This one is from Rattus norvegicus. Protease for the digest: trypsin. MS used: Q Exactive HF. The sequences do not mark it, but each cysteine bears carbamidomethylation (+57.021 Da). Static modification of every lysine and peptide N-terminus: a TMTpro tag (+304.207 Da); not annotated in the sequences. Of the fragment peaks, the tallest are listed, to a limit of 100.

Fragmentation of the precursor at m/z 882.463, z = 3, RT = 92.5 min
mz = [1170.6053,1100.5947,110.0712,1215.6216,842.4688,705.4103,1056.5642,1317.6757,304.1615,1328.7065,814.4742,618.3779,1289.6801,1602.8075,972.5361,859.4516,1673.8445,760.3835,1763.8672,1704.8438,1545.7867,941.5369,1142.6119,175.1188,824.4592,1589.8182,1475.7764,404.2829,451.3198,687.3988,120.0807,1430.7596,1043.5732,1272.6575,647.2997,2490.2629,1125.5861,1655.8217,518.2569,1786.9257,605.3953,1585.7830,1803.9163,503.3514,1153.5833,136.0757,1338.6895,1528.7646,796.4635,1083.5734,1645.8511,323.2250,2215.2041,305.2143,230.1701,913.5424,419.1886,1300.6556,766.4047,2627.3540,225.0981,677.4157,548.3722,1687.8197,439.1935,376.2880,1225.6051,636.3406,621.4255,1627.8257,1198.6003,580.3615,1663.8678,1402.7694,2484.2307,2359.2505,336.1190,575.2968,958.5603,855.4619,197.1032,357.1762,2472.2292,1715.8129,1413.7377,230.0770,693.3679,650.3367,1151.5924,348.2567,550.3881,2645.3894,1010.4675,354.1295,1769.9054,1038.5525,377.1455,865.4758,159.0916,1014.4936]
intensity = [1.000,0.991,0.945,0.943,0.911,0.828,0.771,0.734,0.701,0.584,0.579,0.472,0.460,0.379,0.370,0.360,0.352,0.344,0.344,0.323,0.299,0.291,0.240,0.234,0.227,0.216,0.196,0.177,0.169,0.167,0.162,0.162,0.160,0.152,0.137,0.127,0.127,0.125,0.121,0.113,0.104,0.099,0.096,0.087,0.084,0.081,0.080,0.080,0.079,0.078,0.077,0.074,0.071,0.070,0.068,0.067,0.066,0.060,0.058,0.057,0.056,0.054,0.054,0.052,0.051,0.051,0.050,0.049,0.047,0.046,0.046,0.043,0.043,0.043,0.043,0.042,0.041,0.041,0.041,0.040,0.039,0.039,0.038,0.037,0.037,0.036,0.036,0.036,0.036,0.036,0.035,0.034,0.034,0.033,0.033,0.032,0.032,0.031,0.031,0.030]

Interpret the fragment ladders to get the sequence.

Since the precursor at m/z 882.463 has charge 3+, its neutral mass is 2644.367 Da.

For the y series, read from the C-terminus and start from water plus a proton (19.018):
y1 175.1188: +156.1010 = R
y2 304.1615: +129.0427 = E
y3 419.1886: +115.0271 = D
y4 518.2569: +99.0683 = V
y5 647.2997: +129.0428 = E
y6 760.3835: +113.0838 = L/I
y7 859.4516: +99.0681 = V
y8 972.5361: +113.0845 = L/I
y9 1043.5732: +71.0371 = A
y10 1100.5947: +57.0215 = G
y11 1215.6216: +115.0269 = D
y12 1328.7065: +113.0849 = L/I
y13 1475.7764: +147.0699 = F
y14 1589.8182: +114.0418 = N
y15 1704.8438: +115.0256 = D
y16 1803.9163: +99.0725 = V
Final y -> MH+: 841.46 = residues not identified by this step

b series, N-terminal residue first, counted from a proton (1.007):
b1 404.2829: +403.2756 = V with the terminal +304.21
b2 503.3514: +99.0685 = V
b3 618.3779: +115.0265 = a gap consistent with D
b4 705.4103: +87.0324 = S
b5 842.4688: +137.0585 = H
b6 941.5369: +99.0681 = V
b7 1056.5642: +115.0273 = D
b8 1170.6053: +114.0411 = N
b9 1317.6757: +147.0704 = F
b10 1430.7596: +113.0839 = L/I
b11 1545.7867: +115.0271 = D
b12 1602.8075: +57.0208 = G
b13 1673.8445: +71.0370 = A
b14 1786.9257: +113.0812 = L/I

What the steps support is VV[gap 115.0265]SHVDNFLDGALVLEVDER; they leave the rest open. L stands for leucine or isoleucine, which have the same mass.

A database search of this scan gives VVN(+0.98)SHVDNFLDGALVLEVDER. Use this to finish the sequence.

Gap 115.0265 -> N(+0.98) (115.027)
The whole peptide comes to 2644.367 Da, against 2644.367 measured.

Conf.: secure, 99%
Annotation:
175.1188 → y1
304.1615 → y2
419.1886 → y3
518.2569 → y4
647.2997 → y5
760.3835 → y6
859.4516 → y7
972.5361 → y8
1043.5732 → y9
1100.5947 → y10
1215.6216 → y11
1328.7065 → y12
1475.7764 → y13
1589.8182 → y14
1704.8438 → y15
1803.9163 → y16
404.2829 → b1
503.3514 → b2
618.3779 → b3
705.4103 → b4
842.4688 → b5
941.5369 → b6
1056.5642 → b7
1170.6053 → b8
1317.6757 → b9
1430.7596 → b10
1545.7867 → b11
1602.8075 → b12
1673.8445 → b13
1786.9257 → b14
1083.5734 → y10-NH3
1198.6003 → y11-NH3
1687.8197 → y15-NH3
687.3988 → b4-H2O
824.4592 → b5-H2O
1038.5525 → b7-H2O
1153.5833 → b8-NH3
1300.6556 → b9-NH3
650.3367 → b9-H2O++
1413.7377 → b10-NH3
1528.7646 → b11-NH3
1585.7830 → b12-NH3
1655.8217 → b13-H2O
1769.9054 → b14-NH3
376.2880 → a1
677.4157 → a4
814.4742 → a5
913.5424 → a6
1142.6119 → a8
1289.6801 → a9
1402.7694 → a10
1645.8511 → a13
2645.3894 → precursor
197.1032 → int(SH-CO)
225.0981 → int(SH)
230.0770 → int(DN)
357.1762 → int(LDGA)
377.1455 → int(DNF)
439.1935 → int(VN(+0.98)SH)
110.0712 → imm H
120.0807 → imm F
305.2143 → tag ion